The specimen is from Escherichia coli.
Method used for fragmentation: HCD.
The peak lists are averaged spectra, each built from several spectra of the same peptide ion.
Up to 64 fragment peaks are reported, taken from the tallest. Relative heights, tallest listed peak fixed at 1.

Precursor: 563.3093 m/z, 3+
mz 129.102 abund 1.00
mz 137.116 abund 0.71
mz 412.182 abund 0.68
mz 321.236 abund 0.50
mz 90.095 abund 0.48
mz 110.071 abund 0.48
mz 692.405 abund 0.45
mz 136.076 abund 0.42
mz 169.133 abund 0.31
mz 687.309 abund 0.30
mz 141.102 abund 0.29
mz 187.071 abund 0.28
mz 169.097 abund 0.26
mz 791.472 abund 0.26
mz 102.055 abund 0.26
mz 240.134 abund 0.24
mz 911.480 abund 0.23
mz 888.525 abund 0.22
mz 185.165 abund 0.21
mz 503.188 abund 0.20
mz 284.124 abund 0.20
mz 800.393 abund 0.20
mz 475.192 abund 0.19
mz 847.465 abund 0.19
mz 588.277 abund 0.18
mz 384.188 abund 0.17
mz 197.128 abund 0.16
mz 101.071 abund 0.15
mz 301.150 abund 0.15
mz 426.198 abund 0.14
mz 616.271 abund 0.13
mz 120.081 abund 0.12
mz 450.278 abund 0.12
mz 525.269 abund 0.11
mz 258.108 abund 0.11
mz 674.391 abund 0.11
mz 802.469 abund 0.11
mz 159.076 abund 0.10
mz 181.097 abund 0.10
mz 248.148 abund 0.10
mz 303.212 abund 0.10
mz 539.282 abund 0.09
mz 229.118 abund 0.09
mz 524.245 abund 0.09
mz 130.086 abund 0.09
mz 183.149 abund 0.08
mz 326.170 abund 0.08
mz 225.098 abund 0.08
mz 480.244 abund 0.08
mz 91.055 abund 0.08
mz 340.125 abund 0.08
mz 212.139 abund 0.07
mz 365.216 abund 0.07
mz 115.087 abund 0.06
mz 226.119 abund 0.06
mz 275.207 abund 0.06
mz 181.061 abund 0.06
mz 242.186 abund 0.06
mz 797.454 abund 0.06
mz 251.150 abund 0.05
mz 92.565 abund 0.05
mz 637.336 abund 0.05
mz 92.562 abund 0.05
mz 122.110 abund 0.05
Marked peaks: 102.055 = imm(E), 110.071 = imm(H), 136.076 = imm(Y), 321.236 = y2, 326.170 = int. PVE, 340.125 = int. SDH, 450.278 = y3, 475.192 = a4, 503.188 = b4, 588.277 = a5, 616.271 = b5, 674.391 = y5-H2O, 687.309 = b6, 692.405 = y5, 791.472 = y6, 800.393 = b7, 888.525 = y7
First choice: YSDHIALPVEIEK(+8)R(+10) [99%]
Modifications: a heavy SILAC label on K13 and a heavy SILAC label on R14; Chemical formula: C63[13C]12H120N14[15N]6O23; Intensity explained: 34%; Cleavages seen: 8 of 13; Protein match: Chaperone protein HtpG (htpG, P0A6Z3)